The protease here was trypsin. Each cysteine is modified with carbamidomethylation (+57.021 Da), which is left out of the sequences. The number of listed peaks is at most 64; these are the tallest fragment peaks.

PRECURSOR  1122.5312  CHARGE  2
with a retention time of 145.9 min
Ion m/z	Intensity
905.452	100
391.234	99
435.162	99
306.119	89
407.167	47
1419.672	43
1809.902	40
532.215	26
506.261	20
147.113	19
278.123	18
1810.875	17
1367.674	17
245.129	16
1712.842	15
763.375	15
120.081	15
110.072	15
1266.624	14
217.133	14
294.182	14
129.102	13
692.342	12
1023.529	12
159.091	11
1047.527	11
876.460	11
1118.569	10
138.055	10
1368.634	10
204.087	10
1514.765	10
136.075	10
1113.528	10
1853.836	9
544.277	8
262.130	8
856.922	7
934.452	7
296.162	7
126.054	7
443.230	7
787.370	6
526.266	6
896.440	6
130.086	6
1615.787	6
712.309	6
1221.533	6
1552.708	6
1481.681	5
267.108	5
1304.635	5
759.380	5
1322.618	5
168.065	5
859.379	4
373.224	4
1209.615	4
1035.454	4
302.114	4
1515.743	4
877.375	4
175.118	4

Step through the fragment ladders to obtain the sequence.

The precursor ion at m/z 1122.5312 carries charge 2+, so its neutral mass is 2243.048 Da.

Beginning at water plus a proton (19.018), read the y ions from the C-terminus:
y1 147.113: +128.095 = K
y2 294.182: +147.069 = F
y3 391.234: +97.052 = P
y4 506.261: +115.027 = D
y5 692.342: +186.081 = W
y6 763.375: +71.033 = A
y7 876.460: +113.085 = L/I
y8 1023.529: +147.069 = F
y9 1209.615: +186.086 = W
y10 1266.624: +57.009 = G
y11 1367.674: +101.050 = T
y13 1615.787: +248.113 = a gap that could be F + T
y14 1712.842: +97.055 = P
y15 1809.902: +97.060 = P
MH+ exceeds the last y ion by 434.15, corresponding to a gap, not read here

b series from the N-terminal end, starting value H+ (1.007):
b 306.119: +305.112 = a gap, not read here
b 435.162: +129.043 = E
b 532.215: +97.053 = P
b 877.375: +345.160 = a gap, not read here
b 1035.454: +158.079 = a gap that could be A + S, or G + T
b 1221.533: +186.079 = W
b 1481.681: +260.148 = a gap that could be F + L/I
b 1552.708: +71.027 = A

Sequence with mass gaps: (305.112 Da)EPP(248.113 Da)TGWFLAWDPFK. I and L are not distinguished.

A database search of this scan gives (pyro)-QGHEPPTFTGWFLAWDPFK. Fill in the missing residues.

305.112 = (pyro)-QGH (calculated 305.112)
248.113 = TF (calculated 248.116)
Total: 2243.048 Da calculated, 2243.048 Da from the precursor.

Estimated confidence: near certain
Explained peaks:
y1: 147.113
y2: 294.182
y3: 391.234
y4: 506.261
y5: 692.342
y6: 763.375
y7: 876.460
y8: 1023.529
y9: 1209.615
y10: 1266.624
y11: 1367.674
y12: 1514.765
y13: 1615.787
y14: 1712.842
y14²⁺: 856.922
y15: 1809.902
y15²⁺: 905.452
b3: 306.119
b4: 435.162
b5: 532.215
b8: 877.375
b10: 1035.454
b11: 1221.533
b13: 1481.681
b14: 1552.708
b16: 1853.836
y1-H2O: 129.102
y1-NH3: 130.086
y3-H2O: 373.224
y15-H2O²⁺: 896.440
b7-H2O: 712.309
b8-H2O: 859.379
a3: 278.123
a4: 407.167
precursor-H2O²⁺: 1113.528
int(PF-CO): 217.133
int(PF): 245.129
int(HE): 267.108
int(PPT): 296.162
int(WD): 302.114
int(PPTF): 443.230
int(PPTFT): 544.277
imm. H: 110.072
imm. F: 120.081
imm. W: 159.091